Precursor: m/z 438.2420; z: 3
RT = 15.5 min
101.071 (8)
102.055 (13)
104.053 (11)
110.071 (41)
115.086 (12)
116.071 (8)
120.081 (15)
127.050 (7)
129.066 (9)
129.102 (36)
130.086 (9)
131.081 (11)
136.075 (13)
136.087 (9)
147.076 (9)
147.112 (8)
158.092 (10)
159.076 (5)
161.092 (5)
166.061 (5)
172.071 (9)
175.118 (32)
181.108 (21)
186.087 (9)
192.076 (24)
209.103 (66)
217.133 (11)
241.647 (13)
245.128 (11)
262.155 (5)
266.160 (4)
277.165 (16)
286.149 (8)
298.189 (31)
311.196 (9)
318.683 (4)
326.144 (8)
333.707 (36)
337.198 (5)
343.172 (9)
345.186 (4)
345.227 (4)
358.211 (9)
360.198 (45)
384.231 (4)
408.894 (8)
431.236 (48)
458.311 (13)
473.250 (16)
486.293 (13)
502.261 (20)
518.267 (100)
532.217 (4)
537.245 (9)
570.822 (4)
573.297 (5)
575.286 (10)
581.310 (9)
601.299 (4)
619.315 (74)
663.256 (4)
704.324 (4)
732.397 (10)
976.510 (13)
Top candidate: AHKPFLTSAGQR - 99%
PTMs: none; Monoisotopic mass: 1311.7048 Da; Precursor error: -0.5 ppm
Peak labels: y5+ = 518.27 | y6+ = 619.32 | b2+ = 209.10 | y4+ = 431.24 | y3+ = 360.20 | Imm-H = 110.07 | y1+ = 175.12 | a2+ = 181.11 | Imm-F = 120.08 | y9+ = 976.51 | PF-CO internal = 217.13 | PF internal = 245.13 | SA-CO internal = 131.08 | y7+ = 732.40 | y1-NH3+ = 158.09 | AG internal = 129.07 | PFL internal = 358.21 | y3-NH3+ = 343.17 | GQ internal = 186.09 | Imm-Q = 101.07 | y2-NH3+ = 286.15 | b3+ = 337.20 | SA internal = 159.08 | HK internal = 266.16 | y6-H2O+ = 601.30

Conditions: Sample from Mytilus edulis. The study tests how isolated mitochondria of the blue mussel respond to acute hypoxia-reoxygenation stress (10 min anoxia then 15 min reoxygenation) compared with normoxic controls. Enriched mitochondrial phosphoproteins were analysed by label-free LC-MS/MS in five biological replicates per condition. Proteolysis: trypsin. The data come from Q Exactive.